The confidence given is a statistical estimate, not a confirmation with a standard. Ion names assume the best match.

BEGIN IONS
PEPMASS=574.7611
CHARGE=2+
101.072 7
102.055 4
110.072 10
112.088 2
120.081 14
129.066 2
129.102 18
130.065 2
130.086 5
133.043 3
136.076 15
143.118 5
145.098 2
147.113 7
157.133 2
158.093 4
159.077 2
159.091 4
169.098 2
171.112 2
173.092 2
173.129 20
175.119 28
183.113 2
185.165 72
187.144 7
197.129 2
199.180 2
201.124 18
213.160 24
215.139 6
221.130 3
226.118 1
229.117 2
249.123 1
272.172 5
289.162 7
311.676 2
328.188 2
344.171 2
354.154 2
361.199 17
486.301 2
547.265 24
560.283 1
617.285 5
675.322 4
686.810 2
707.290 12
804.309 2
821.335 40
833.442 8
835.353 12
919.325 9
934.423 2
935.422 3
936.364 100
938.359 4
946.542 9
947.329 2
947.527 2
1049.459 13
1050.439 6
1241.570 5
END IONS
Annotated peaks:
175.119 → y1
361.199 → y2
547.265 → y4
707.290 → y5
354.154 → y5²⁺
821.335 → y6
936.364 → y7
1049.459 → y8
213.160 → b2
328.188 → b3
158.093 → y1-NH3
344.171 → y2-NH3
804.309 → y6-NH3
185.165 → a2
201.124 → internal LD-CO
229.117 → internal LD
102.055 → E immonium
112.088 → R-NH3 immonium
133.043 → C(cam) immonium
159.091 → W immonium
ID: VLDNC[+57.0215]GEWR (confidence 0.99)
Mods: carbamidomethylation on C5
Molecular formula: C48H73N15O16S
Calculated monoisotopic mass: 1147.5080 Da
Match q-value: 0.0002
Residues whose order the peaks leave open: G6-E7

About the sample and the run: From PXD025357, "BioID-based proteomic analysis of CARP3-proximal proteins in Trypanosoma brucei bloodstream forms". Source organism: Trypanosoma brucei. Recorded for this sample: material: cells; time: bloodstream form. The protease used was trypsin. The instrument in this experiment was Q Exactive. Fragments with a clear isotope pattern were recalculated as singly charged ions.